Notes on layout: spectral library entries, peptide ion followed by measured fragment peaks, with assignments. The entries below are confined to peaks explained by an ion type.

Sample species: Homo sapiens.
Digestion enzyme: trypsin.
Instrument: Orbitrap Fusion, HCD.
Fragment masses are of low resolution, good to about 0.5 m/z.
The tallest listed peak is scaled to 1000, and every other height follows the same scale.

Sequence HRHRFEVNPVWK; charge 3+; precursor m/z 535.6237
129.08	279 = y1-H2O
147.07	197 = y1
159.04	334 = immonium W
294.21	59 = b2
316.13	68 = y2-NH3
333.19	199 = y2
415.37	166 = y3-NH3
432.29	82 = y3 or b6^2+
481.97	100 = b7^2+
538.95	1000 = b8^2+
587.47	434 = b9^2+ or b4
637.06	776 = b10^2+
962.66	29 = b7
1076.66	21 = b8
1155.54	40 = b9-H2O
Match confidence: confident